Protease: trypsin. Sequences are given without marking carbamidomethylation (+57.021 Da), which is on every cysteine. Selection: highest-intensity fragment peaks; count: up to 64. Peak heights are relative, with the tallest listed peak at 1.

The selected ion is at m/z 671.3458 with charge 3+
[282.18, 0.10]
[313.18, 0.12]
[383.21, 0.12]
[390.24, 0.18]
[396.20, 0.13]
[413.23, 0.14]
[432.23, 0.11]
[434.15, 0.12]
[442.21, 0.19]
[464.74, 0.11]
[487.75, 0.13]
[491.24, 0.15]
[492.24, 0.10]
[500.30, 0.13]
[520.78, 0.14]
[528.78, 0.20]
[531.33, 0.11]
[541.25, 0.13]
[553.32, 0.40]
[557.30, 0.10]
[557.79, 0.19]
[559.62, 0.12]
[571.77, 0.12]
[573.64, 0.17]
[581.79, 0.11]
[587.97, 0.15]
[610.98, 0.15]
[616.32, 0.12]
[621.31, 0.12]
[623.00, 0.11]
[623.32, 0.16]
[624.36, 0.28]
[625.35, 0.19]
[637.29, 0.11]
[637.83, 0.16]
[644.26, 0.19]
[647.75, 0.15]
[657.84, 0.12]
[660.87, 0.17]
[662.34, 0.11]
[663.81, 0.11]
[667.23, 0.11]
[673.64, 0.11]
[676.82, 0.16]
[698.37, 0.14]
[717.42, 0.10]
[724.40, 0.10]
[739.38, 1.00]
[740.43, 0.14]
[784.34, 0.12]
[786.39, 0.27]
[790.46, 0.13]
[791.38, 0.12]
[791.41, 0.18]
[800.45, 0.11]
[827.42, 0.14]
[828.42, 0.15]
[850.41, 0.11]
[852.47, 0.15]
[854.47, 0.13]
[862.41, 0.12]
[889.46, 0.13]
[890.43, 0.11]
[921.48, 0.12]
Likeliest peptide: FSTGGDKPAIWLDAGIHAR
Chance of being right: 90%
Modifications: none | Calculated monoisotopic mass: 2011.0276 Da | Explained intensity: 25% | Observed mass: 2011.016 Da | Order taken from the database: F1-S2, T3-D6, K7-I10, G15-I16, H17-R19
Annotated peaks: 383.21 (y3) | 553.32 (y5) | 624.36 (y6) | 739.38 (y7) | 852.47 (y8) | 724.40 (y13^2) | 889.46 (y17^2) | 487.75 (b10^2) | 571.77 (b11-H2O^2) | 282.18 (int PAI)